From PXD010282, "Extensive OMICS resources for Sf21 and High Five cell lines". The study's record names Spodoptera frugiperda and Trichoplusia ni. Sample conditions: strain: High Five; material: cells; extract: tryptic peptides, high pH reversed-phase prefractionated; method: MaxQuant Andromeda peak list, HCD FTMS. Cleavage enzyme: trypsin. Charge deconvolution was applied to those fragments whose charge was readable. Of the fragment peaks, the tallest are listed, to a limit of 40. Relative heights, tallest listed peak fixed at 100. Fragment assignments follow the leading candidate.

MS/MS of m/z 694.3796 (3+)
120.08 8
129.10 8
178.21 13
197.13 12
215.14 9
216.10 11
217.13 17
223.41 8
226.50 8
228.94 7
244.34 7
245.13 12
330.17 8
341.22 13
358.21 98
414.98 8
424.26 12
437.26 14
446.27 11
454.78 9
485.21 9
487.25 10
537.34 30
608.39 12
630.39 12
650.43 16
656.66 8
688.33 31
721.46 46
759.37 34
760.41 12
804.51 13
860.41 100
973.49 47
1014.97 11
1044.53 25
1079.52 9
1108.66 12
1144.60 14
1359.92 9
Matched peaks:
129.10 → y1-18
197.13 → internal-PV
215.14 → internal-LT
216.10 → internal-SQ
341.22 → internal-NII
358.21 → y3
424.26 → b4
487.25 → y4
537.34 → b5
650.43 → b6
688.33 → y6
721.46 → b7
759.37 → y7
804.51 → b8-18
860.41 → y8
973.49 → y9
1044.53 → y10
1108.66 → b11
Likeliest peptide: LPVNIIATSQALTANSEPNK
Probability correct: 0.99
Modified residues: none; Monoisotopic mass: 2080.1164 Da; Error: +0.3 ppm; Share of listed intensity explained: 70%; Backbone bonds with an ion: 11 of 19; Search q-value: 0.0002; Protein: Protein split ends isoform X1 (LOC113492996, A0A7E5VE49); Protein's organism: Trichoplusia ni; Observed mass: 2080.117 Da